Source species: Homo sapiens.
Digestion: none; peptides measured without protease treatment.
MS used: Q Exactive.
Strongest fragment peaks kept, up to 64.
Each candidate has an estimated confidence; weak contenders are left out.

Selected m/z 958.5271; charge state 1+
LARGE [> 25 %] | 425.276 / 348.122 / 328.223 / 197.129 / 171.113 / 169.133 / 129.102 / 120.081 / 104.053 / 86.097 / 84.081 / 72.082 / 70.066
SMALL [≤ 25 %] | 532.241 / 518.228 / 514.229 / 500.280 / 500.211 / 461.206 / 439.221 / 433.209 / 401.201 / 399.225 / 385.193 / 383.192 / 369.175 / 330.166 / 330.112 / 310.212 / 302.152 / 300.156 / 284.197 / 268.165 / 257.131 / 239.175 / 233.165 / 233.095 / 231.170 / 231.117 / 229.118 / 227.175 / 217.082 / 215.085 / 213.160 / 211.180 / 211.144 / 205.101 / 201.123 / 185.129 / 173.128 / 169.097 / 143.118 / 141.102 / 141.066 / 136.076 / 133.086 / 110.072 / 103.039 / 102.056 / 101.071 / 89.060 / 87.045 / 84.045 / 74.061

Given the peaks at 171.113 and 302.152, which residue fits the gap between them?
Gap: 131.039 | Match: methionine (M) | Residue mass: 131.040

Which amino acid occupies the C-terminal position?
L/I = leucine or isoleucine.

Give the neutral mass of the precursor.
957.520 Da, obtained as 1 × (m/z − 1.00728).

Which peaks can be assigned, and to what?
y2 = 231.17 | y3 = 328.22 | b2 = 171.11 | b3 = 302.15 | b5 = 518.23 | y2-H2O = 213.16 | y3-H2O = 310.21 | b4-H2O = 385.19 | a2 = 143.12 | int(MTD-H2O) = 330.11 | int(TDL) = 330.17 | int(MTD) = 348.12 | int(MTDL) = 461.21 | immonium P = 70.07 | immonium V = 72.08 | immonium T = 74.06 | immonium L/I = 86.10 | immonium M = 104.05

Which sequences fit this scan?
AVMTDLPVI
P(correct): 0.98

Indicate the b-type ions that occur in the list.
b2, b3 and b5.

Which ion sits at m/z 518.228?
m/z 518.228: b5, the first 5 residues (AVMTD), charge 1+.

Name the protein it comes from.
Protein MON2 homolog (MON2, Q7Z3U7), residues 738 to 746.